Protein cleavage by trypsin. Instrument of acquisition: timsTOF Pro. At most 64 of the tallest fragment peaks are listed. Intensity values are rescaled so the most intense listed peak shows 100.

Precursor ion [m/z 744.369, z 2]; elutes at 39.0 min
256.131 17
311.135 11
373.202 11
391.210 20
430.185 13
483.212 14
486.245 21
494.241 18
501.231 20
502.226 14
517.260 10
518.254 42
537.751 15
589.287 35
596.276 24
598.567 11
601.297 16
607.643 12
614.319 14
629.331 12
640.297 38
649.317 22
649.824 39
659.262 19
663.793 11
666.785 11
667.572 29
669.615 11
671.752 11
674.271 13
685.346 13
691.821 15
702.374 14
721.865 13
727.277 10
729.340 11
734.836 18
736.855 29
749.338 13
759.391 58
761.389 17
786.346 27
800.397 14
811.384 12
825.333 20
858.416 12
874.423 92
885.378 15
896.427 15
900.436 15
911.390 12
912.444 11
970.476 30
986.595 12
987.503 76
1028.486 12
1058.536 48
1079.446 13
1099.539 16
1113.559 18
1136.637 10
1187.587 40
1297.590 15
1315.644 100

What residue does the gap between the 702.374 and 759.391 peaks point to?
With a residue mass of 57.021, glycine (G) matches the gap of 57.017.

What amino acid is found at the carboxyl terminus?
The residue is lysine (K).

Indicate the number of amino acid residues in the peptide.
15 residues.

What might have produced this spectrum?
TAQEALDGLAGAQDK
Estimated probability: 0.99

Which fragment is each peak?
430.185 b4
483.212 b5-H2O
501.231 b5
518.254 y5
589.287 y6
614.319 b6
649.317 y13-H2O++
649.824 y13-NH3++
685.346 y7-NH3
702.374 y7
729.340 b7
759.391 y8
786.346 b8
874.423 y9
970.476 b10
987.503 y10
1058.536 y11
1187.587 y12
1315.644 y13

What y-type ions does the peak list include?
y5, y6, y7, y8, y9, y10, y11, y12 and y13.

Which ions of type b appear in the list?
b4, b5, b6, b7, b8 and b10.

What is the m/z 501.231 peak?
Ion b5 is the peak at m/z 501.231: the first 5 residues (TAQEA), charge 1+.

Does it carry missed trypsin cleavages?
No.